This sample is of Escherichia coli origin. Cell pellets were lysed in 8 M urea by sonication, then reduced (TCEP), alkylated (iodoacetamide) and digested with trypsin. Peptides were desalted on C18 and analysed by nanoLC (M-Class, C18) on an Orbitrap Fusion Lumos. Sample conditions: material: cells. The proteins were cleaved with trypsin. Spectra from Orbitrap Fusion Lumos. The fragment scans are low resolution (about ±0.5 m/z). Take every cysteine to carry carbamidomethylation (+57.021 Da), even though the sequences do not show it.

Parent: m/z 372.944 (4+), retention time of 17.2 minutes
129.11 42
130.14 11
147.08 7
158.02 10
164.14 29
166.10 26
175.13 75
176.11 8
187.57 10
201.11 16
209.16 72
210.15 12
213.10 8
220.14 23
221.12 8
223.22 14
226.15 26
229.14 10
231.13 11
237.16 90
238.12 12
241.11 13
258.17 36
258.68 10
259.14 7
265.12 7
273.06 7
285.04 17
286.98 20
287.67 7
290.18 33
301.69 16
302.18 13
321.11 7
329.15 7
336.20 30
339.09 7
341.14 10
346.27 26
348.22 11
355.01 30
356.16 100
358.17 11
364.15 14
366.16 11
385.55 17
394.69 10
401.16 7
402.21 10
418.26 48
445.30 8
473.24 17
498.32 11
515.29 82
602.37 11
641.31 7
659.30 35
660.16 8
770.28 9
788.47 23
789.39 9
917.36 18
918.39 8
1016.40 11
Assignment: VHVHVEEGSPKDR
Est. probability: 0.99
PTMs: none; Formula: C63H101N21O21; Share of listed intensity explained: 51%; Protein match: Universal stress protein F (uspF, P0A4P7); Taxon: Escherichia coli
Annotation: 175.13: y1; 290.18: y2; 418.26: y3; 515.29: y4; 258.17: y4^2; 602.37: y5; 301.69: y5^2; 659.30: y6; 788.47: y7; 394.69: y7^2; 917.36: y8; 1016.40: y9; 237.16: b2; 336.20: b3; 473.24: b4; 358.17: b10^3; 273.06: y2-NH3; 401.16: y3-NH3; 641.31: y6-H2O; 321.11: y6-H2O^2; 209.16: a2; 445.30: a4; 660.16: y6 13C; 789.39: y7 13C; 918.39: y8 13C